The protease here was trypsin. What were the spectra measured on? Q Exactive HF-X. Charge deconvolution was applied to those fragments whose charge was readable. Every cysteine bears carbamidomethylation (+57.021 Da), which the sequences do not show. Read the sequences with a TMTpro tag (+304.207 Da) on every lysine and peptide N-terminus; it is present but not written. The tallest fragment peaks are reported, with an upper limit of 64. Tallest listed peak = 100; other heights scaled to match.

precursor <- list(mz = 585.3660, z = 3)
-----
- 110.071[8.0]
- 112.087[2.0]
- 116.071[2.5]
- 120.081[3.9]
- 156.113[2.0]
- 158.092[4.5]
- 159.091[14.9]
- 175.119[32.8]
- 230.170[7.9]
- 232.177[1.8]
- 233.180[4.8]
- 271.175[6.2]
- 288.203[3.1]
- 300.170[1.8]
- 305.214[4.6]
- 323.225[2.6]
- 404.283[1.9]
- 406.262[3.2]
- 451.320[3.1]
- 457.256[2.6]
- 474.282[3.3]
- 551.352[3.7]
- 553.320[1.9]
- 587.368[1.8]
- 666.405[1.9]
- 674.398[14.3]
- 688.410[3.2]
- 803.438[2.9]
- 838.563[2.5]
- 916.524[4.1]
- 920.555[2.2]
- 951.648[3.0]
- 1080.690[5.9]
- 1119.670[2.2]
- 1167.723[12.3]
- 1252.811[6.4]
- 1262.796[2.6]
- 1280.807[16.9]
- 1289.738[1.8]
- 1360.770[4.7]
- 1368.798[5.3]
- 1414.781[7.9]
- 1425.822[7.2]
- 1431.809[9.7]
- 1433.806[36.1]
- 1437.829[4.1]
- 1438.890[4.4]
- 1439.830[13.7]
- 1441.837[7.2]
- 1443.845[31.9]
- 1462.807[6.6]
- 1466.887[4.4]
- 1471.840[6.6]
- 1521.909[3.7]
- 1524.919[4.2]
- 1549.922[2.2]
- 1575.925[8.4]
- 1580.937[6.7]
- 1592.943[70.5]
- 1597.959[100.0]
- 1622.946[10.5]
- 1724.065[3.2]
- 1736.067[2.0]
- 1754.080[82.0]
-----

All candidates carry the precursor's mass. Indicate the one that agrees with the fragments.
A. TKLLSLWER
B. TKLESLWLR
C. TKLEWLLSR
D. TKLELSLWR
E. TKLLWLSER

B (TKLESLWLR). The b and y ions that match come to 6 for A, 14 for B, 8 for C, 10 for D and 6 for E.

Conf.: 99%
Matched peaks: 175.119 [y1], 288.203 [y2], 474.282 [y3], 587.368 [y4], 674.398 [y5], 803.438 [y6], 916.524 [y7], 406.262 [b1], 838.563 [b2], 951.648 [b3], 1080.690 [b4], 1167.723 [b5], 1280.807 [b6], 1466.887 [b7], 158.092 [y1-NH3], 271.175 [y2-NH3], 457.256 [y3-NH3], 666.405 [y8-NH3++], 1262.796 [b6-H2O], 1252.811 [a6], 1438.890 [a7], 1754.080 [p], 112.087 [imm(R-NH3)], 159.091 [imm(W)], 305.214 [whole tag]